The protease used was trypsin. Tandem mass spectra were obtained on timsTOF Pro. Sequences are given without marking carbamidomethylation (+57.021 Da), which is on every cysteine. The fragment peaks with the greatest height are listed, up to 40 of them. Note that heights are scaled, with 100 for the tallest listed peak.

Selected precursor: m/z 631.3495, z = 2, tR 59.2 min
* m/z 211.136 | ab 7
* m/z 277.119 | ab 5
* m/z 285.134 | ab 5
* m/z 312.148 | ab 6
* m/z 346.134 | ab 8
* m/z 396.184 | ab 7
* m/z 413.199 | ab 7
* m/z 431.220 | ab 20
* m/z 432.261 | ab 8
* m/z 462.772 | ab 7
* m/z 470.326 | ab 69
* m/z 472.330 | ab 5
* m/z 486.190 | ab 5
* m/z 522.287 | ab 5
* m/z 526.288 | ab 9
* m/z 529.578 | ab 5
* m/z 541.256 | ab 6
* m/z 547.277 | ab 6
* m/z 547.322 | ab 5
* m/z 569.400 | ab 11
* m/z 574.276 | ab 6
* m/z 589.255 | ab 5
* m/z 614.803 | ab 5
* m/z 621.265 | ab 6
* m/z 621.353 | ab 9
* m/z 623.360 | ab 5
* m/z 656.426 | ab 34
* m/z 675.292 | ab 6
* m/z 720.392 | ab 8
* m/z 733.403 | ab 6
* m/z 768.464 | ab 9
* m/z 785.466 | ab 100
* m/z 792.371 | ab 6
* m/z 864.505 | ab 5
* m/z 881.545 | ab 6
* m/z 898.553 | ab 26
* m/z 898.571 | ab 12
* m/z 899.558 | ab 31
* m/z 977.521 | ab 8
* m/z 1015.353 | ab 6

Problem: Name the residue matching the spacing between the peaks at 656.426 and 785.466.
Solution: The spacing of 129.040 matches glutamate (E), whose residue mass is 129.043.

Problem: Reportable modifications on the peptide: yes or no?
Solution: None.

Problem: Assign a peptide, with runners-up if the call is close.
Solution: ESFIESVPLLK
Certainty: confident

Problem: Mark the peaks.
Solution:
  470.326 y4
  569.400 y5
  656.426 y6
  785.466 y7
  898.553 y8
  792.371 b7
  346.134 b3-H2O
  675.292 b6-H2O
  413.199 internal ESVP

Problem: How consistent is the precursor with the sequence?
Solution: Taking 631.3556 as the calculated m/z, the error equals -9.6 ppm.

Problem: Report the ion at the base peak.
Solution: It is y7 at m/z 785.466: the last 7 residues (ESVPLLK), charge 1+.

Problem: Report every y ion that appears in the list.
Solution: y4, y5, y6, y7 and y8.

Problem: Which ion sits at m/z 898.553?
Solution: Assignment for m/z 898.553: y8, i.e. the last 8 residues (IESVPLLK), charge 1+.